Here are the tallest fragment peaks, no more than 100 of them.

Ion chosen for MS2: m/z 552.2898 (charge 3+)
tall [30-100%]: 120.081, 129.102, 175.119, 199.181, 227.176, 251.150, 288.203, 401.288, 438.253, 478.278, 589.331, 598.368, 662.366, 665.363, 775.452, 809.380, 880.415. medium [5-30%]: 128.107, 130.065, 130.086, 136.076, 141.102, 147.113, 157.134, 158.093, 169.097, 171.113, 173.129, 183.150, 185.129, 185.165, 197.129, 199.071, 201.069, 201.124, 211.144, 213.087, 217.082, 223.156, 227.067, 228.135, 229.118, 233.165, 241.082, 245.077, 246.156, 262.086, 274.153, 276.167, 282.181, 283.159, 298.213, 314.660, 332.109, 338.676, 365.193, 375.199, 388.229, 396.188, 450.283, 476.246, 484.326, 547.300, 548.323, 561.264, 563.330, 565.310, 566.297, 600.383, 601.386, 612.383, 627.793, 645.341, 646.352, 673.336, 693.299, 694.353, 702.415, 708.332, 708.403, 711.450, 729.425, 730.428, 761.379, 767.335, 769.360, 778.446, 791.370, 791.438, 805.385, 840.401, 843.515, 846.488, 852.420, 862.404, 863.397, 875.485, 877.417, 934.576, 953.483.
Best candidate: HINISEDALNM(ox)LIR (prob. 99%)
Chemical formula: C70H119N21O23S
Theoretical neutral mass: 1653.8508 Da
Share of listed intensity explained: 45%
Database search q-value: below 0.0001
From protein: Lon protease homolog, mitochondrial (Lon, Q7KUT2)
Residues: 729-742
Measured neutral mass: 1653.848 Da
Residues whose order the peaks leave open: H1-I2
Ions assigned: 662.37 y5; 175.12 y1; 809.38 b7; 880.42 b8; 598.37 y5-CH4SO; 478.28 b4; 775.45 y6; 288.20 y2; 251.15 b2; 401.29 y3; 548.32 y4; 711.45 y6-CH4SO; 274.15 b5-H2O²⁺; 223.16 a2; 547.30 b5-H2O; 852.42 a8; 565.31 b5; 365.19 b3; 484.33 y4-CH4SO; 158.09 y1-NH3; 627.79 b11²⁺; 863.40 b8-NH3; 332.11 internal SED; 694.35 b6; 388.23 y6²⁺; 645.34 y5-NH3; 450.28 a4; 283.16 b5²⁺; 338.68 b6-H2O²⁺; 396.19 b7-H2O²⁺; 791.37 b7-H2O; 862.40 b8-H2O; 846.49 y7

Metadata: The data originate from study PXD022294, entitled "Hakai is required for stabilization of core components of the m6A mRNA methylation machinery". The sample is from Drosophila melanogaster. Conditions of this sample: strain: S2R+; material: cells; genotype: control knockdown (lacZ dsRNA). The proteins had been digested by trypsin. Instrument: Q Exactive Plus; fragmentation: HCD.